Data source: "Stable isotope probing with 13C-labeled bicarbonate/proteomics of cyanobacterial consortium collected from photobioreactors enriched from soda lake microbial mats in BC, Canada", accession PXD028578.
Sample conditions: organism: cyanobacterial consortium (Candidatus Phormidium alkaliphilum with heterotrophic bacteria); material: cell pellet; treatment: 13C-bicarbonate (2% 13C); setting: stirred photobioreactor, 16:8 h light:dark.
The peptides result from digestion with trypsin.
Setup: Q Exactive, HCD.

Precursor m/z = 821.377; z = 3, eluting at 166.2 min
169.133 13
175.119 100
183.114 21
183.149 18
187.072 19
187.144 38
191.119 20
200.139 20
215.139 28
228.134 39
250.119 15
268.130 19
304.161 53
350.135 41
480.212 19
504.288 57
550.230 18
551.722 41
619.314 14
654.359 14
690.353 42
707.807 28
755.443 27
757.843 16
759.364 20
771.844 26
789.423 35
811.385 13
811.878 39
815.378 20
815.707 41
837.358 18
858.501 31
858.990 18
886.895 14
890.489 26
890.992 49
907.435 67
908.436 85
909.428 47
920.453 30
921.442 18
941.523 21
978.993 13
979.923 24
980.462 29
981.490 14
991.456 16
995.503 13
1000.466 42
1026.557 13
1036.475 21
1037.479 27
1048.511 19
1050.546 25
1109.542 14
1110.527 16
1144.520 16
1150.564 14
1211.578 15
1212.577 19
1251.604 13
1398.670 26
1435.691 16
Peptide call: GEYLSASQLDALQQMVADSNKR plus a calcium ion in place of two protons (+37.947 Da), site not determined (confidence 90%)
Ion assignments: [(175.119, "y1"), (504.288, "y4"), (619.314, "y5"), (690.353, "y6"), (789.423, "y7"), (920.453, "y8"), (1048.511, "y9"), (921.442, "y16(2+)"), (1000.466, "y18(2+)"), (759.364, "y20(3+)"), (187.072, "b2"), (350.135, "b3"), (1144.520, "b21(2+)"), (991.456, "y18-H2O(2+)"), (815.378, "precursor-H2O(3+)"), (815.707, "precursor-NH3(3+)")]